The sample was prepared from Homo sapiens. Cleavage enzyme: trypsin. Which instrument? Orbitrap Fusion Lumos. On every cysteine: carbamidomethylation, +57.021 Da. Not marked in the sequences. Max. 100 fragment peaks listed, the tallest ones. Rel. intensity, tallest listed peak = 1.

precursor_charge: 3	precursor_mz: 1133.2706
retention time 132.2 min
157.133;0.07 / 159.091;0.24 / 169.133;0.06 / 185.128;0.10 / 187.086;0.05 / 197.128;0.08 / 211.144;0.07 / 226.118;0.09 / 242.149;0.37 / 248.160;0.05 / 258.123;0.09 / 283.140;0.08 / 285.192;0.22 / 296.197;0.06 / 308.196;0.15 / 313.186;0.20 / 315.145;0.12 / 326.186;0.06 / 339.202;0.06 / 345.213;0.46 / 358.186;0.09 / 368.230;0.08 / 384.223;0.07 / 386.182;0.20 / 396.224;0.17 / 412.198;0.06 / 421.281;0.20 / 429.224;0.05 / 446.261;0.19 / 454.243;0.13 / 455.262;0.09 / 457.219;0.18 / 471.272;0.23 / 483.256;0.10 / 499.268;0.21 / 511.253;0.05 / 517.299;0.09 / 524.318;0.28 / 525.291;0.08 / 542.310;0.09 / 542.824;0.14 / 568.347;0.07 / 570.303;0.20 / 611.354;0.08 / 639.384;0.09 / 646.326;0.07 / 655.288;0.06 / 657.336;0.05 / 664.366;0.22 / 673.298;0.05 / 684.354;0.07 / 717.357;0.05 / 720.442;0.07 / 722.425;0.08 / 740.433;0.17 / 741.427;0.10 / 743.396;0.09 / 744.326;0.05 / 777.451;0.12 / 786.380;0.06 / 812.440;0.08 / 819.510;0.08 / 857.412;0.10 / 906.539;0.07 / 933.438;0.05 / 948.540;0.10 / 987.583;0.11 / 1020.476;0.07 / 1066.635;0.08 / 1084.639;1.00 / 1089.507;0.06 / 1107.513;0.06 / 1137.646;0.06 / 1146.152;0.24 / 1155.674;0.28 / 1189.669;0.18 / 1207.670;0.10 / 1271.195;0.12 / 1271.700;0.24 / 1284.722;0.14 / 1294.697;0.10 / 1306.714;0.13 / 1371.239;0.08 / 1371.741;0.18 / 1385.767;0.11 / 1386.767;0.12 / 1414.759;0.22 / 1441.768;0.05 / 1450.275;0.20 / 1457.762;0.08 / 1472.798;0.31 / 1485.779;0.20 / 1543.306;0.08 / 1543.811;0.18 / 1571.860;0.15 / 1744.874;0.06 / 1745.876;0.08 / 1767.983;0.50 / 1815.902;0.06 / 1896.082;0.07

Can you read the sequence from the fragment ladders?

The precursor at m/z 1133.2706 with charge 3+ has a neutral mass of 3396.790 Da.

Series: y; read from: C-terminus; start: water plus a proton (19.018):
y2 248.160: +229.142 = perhaps K + T (order unknown)
y3 345.213: +97.053 = P
y4 446.261: +101.048 = T
y5 517.299: +71.038 = A
y6 664.366: +147.067 = F
y7 777.451: +113.085 = L/I
y9 987.583: +210.132 = perhaps L/I + P (order unknown)
y10 1084.639: +97.056 = P
y11 1155.674: +71.035 = A
y12 1284.722: +129.048 = E
y13 1385.767: +101.045 = T
y14 1472.798: +87.031 = S
y15 1571.860: +99.062 = V
y17 1767.983: +196.123 = perhaps P + V (order unknown)
y18 1896.082: +128.099 = K
MH+ exceeds the last y ion by 1501.72, corresponding to an open gap

The b ladder begins at 1.007 (a proton) and is read from the N-terminus:
b2 185.128: +184.121 = perhaps A + L/I (order unknown)
b3 242.149: +57.021 = G
b4 313.186: +71.037 = A
b5 499.268: +186.082 = W
b6 570.303: +71.035 = A
b7 657.336: +87.033 = S
b8 786.380: +129.044 = E
b9 857.412: +71.032 = A
b10 1020.476: +163.064 = Y
b11 1107.513: +87.037 = S

From b 1107.513, y 1896.082 and the neutral mass: 395.21 = an open gap

So far the sequence reads <gap 184.121>GAWASEAYS<gap 395.21>K<gap 196.123>VSTEAP<gap 210.132>LFATP<gap 229.142>, with masses in place of the unread parts. Read L as L or I.

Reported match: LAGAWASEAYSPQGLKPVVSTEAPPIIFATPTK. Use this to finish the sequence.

- LA: calculated 184.121, observed 184.121
- PQGL: calculated 395.217, observed 395.21
- PV: calculated 196.121, observed 196.123
- PI: calculated 210.137, observed 210.132
- TK: calculated 229.143, observed 229.142
Its calculated mass is 3396.797 Da, and the precursor gives 3396.790.

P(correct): 99%
Peaks accounted for:
mz,ion
157.133,a2
159.091,immonium W
169.133,internal PV-28
185.128,b2
197.128,internal PV
211.144,internal PI
226.118,internal PQ
242.149,b3
248.160,y2
258.123,internal AW
283.140,internal PQG
285.192,a4
296.197,internal PVV
308.196,internal PPI
313.186,b4
315.145,internal GAW
345.213,y3
386.182,internal AGAW
396.224,internal PQGL
421.281,internal PPII
446.261,y4
471.272,a5
499.268,b5
517.299,y5
524.318,internal PQGLK
542.310,a6
542.824,y10^2+
568.347,internal PPIIF
570.303,b6
639.384,internal PPIIFA
657.336,b7
664.366,y6
777.451,y7
786.380,b8
857.412,b9
948.540,y18^2+
987.583,y9
1020.476,b10
1066.635,y10-18
1084.639,y10
1089.507,b11-18
1107.513,b11
1146.152,y22^2+
1155.674,y11
1189.669,y23^2+
1271.195,y24^2+
1271.700,y24^2+ 13C
1284.722,y12
1306.714,y25^2+
1371.239,y26^2+
1371.741,y26^2+ 13C
1385.767,y13
1386.767,y13 13C
1414.759,y27^2+
1441.768,y28-17^2+
1450.275,y28^2+
1472.798,y14
1543.306,y29^2+
1543.811,y29^2+ 13C
1571.860,y15
1767.983,y17
1896.082,y18